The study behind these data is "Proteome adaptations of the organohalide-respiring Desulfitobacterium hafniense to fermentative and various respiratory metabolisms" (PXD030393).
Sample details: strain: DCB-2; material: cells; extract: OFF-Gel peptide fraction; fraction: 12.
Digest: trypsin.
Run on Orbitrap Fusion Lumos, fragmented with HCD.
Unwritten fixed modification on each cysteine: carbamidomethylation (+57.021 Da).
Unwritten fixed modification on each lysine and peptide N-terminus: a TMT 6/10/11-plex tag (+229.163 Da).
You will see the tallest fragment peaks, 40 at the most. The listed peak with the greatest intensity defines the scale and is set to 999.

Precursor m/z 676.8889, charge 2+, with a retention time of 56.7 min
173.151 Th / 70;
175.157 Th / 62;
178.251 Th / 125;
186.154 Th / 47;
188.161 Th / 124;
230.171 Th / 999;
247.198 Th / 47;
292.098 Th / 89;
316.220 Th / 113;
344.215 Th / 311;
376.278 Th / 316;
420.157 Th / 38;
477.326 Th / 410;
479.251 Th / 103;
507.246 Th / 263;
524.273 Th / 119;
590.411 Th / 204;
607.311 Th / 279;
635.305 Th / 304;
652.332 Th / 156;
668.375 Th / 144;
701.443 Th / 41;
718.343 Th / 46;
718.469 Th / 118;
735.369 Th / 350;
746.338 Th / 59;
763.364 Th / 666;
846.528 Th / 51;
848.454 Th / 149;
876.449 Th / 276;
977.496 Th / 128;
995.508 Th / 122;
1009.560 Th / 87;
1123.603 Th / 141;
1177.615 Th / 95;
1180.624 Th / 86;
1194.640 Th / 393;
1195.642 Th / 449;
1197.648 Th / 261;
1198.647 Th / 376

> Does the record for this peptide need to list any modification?
Yes. Modification list: dioxidation on M2.

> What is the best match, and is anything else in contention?
NM[+31.9898]QQITK
Probability: 0.90
Other possibilities: none

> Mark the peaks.
230.171 (tag ion), 292.098 (int. M[+31.9898]Q), 316.220 (a1), 344.215 (b1), 376.278 (y1), 420.157 (int. M[+31.9898]QQ), 477.326 (y2), 479.251 (a2), 507.246 (b2), 590.411 (y3), 607.311 (a3), 635.305 (b3), 668.375 (prec-NH3(2+)), 701.443 (y4-NH3), 718.469 (y4), 735.369 (a4), 746.338 (b4-NH3), 763.364 (b4), 846.528 (y5), 848.454 (a5), 876.449 (b5), 977.496 (b6), 1009.560 (y6)